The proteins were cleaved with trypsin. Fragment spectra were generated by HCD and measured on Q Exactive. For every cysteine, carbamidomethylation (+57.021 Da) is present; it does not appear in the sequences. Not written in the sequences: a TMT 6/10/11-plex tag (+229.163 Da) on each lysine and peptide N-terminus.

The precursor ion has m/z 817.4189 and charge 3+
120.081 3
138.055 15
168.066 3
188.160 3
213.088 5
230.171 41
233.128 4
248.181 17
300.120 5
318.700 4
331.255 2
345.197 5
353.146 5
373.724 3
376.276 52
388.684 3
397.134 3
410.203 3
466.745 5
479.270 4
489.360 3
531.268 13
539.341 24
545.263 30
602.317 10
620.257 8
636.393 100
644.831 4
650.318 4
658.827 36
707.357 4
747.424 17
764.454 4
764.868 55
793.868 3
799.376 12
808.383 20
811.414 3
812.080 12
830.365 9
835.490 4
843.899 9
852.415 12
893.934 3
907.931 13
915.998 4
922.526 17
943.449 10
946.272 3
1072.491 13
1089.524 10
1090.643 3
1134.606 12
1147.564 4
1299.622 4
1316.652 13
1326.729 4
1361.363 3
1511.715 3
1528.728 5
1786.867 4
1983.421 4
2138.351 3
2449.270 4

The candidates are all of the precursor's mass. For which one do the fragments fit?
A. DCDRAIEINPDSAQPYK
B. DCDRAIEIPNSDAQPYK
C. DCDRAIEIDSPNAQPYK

It is A, DCDRAIEINPDSAQPYK.

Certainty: secure
Assigned peaks: 376.276 (y1); 539.341 (y2); 636.393 (y3); 318.700 (y3++); 764.454 (y4); 835.490 (y5); 922.526 (y6); 1134.606 (y8); 915.998 (y14++); 345.197 (b1); 620.257 (b3); 388.684 (b4++); 1089.524 (b7); 545.263 (b7++); 1316.652 (b9); 658.827 (b9++); 707.357 (b10++); 1528.728 (b11); 764.868 (b11++); 808.383 (b12++); 843.899 (b13++); 907.931 (b14++); 747.424 (y4-NH3); 830.365 (b5-NH3); 943.449 (b6-NH3); 1072.491 (b7-NH3); 1299.622 (b9-NH3); 650.318 (b9-NH3++); 1511.715 (b11-NH3); 799.376 (b12-H2O++); 811.414 (p-H2O+++); 213.088 (int PD); 300.120 (int PDS); 230.171 (cleaved tag)